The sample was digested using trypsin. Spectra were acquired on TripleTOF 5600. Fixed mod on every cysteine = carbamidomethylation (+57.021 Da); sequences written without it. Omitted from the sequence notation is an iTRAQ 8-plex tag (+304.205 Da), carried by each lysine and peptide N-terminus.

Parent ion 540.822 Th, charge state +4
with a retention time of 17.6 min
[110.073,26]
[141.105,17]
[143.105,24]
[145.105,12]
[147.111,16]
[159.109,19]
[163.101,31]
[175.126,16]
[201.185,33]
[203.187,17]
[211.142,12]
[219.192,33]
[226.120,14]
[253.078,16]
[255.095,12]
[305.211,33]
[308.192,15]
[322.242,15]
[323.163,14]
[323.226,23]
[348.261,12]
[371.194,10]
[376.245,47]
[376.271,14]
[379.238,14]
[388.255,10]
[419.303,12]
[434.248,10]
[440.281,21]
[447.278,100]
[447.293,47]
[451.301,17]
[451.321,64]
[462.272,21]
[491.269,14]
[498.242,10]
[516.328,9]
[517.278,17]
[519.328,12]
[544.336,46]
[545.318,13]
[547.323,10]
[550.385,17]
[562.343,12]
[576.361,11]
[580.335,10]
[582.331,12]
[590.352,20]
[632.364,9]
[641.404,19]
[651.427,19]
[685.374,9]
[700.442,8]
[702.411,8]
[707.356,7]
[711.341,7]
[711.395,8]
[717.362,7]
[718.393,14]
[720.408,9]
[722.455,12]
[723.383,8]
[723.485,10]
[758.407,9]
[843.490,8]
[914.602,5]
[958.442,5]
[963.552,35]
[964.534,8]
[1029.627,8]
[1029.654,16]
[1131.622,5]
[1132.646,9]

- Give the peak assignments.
  305.211 = cleaved tag, 348.261 = a1, 376.245 = b1, 447.293 = b2, 451.321 = y1, 517.278 = internal PPPPQ, 544.336 = b3, 547.323 = internal PAPPLA, 550.385 = y2, 641.404 = b4, 651.427 = y3, 914.602 = y6-H2O, 963.552 = b7, 1029.654 = y7

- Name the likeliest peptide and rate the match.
  AAPPPPQPAPPLATVK
Conf.: confident

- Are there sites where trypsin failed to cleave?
  Count: 0.

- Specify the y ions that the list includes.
  y1, y2, y3 and y7.

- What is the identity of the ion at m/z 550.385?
  At m/z 550.385: y2, corresponding to the last 2 residues (VK), charge 1+.